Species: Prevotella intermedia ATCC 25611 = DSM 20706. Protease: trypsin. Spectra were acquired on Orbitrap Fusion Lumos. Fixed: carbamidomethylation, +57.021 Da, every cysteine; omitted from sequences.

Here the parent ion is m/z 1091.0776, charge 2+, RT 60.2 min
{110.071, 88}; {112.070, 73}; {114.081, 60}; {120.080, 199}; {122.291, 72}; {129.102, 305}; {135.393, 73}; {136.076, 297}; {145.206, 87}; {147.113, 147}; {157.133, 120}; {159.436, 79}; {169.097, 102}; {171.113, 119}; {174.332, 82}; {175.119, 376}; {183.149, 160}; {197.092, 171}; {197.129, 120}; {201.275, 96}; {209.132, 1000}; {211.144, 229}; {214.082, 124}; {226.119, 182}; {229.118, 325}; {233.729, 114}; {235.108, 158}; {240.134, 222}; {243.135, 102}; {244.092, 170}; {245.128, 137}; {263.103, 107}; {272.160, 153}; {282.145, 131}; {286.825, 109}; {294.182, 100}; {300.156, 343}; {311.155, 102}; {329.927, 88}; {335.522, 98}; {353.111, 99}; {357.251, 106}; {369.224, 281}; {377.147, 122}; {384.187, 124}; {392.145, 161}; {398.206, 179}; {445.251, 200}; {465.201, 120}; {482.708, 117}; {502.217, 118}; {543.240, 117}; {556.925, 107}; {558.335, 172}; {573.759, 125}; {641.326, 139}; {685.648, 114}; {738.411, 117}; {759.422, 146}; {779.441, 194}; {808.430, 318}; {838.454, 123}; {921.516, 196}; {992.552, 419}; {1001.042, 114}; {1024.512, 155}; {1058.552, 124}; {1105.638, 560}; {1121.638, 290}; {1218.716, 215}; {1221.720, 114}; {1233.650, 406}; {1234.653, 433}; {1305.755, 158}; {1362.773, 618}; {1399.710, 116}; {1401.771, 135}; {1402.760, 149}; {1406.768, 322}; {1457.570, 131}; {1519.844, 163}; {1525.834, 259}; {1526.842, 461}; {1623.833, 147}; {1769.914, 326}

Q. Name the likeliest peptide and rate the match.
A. LDAINEYGSILALSYIAAQR (almost certain)

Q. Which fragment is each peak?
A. 175.12 -> y1 | 445.25 -> y4 | 558.34 -> y5 | 808.43 -> y7 | 921.52 -> y8 | 992.55 -> y9 | 1105.64 -> y10 | 1218.72 -> y11 | 1305.76 -> y12 | 1362.77 -> y13 | 1525.83 -> y14 | 229.12 -> b2 | 300.16 -> b3 | 1623.83 -> b15 | 282.15 -> b3-H2O | 272.16 -> a3 | 136.08 -> immonium Y | 1526.84 -> y14+i

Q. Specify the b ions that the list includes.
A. b2, b3 and b15.

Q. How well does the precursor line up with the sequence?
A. The calculated m/z equals 1091.0811; accordingly, the error equals -3.2 ppm.

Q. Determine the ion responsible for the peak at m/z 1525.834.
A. m/z 1525.834 is y14: the last 14 residues (YGSILALSYIAAQR), charge 1+.